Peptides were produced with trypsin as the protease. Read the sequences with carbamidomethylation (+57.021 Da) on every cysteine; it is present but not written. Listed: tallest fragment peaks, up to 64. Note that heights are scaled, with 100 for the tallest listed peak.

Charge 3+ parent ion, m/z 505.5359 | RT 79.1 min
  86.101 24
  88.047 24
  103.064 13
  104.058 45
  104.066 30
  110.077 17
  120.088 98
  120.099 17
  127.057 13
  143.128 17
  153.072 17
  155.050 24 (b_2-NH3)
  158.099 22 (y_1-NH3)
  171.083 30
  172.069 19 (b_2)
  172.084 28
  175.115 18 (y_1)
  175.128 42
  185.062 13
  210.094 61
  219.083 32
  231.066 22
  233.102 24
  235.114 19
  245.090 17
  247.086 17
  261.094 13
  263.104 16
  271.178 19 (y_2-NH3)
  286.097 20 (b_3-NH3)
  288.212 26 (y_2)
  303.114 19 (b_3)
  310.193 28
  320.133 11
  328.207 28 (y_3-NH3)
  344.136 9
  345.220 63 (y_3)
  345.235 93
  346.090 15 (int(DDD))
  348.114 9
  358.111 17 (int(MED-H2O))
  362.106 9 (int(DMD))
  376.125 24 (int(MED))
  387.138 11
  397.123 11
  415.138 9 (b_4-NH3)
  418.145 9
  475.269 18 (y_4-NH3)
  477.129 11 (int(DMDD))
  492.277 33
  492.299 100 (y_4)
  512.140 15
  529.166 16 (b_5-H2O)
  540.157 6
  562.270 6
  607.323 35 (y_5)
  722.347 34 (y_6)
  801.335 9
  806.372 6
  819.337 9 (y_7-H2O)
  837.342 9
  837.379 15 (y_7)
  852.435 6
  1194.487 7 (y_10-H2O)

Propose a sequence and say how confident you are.
1) GNMEDMDDDFGLR - confident, 99%